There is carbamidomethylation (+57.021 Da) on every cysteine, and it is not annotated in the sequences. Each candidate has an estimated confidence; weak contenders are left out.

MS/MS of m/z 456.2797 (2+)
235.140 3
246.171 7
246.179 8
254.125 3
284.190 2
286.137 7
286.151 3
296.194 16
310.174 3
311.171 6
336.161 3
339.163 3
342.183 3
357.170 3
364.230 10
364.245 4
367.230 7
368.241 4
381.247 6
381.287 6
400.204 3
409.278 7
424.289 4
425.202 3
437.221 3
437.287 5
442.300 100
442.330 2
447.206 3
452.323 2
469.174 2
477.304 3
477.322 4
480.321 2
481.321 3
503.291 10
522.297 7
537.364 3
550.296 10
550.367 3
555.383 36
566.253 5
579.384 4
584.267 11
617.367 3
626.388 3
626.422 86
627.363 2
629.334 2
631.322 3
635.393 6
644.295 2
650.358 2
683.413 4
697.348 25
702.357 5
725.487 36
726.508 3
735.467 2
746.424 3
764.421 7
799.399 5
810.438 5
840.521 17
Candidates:
1. ADVALPVVK: almost certain, 99%
Formula: C42H74N10O12; Calculated monoisotopic mass: 910.5488 Da; Intensity explained: 59%; Bonds covered: 6 of 8; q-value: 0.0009; From protein: Signal recognition particle protein (srp, A0A0H3CCF4); Protein's organism: Caulobacter vibrioides; Cleavage: one end was not made by the enzyme; Residues whose order the peaks leave open: P6-V7, V8-K9
Fragment matches: 246.179 y2, 286.137 b3, 296.194 internal-PVV, 339.163 b4-H2O, 357.170 b4, 381.247 internal-VALP, 409.278 internal-LPVV, 424.289 y4-H2O, 442.300 y4, 555.383 y5, 626.422 y6, 725.487 y7, 840.521 y8

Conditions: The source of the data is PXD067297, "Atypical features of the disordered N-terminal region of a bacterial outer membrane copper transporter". The sample analysed here came from Caulobacter vibrioides NA1000. Sample conditions: strain: NA1000; medium: PYE. enzyme=trypsin. Which instrument? timsTOF Pro.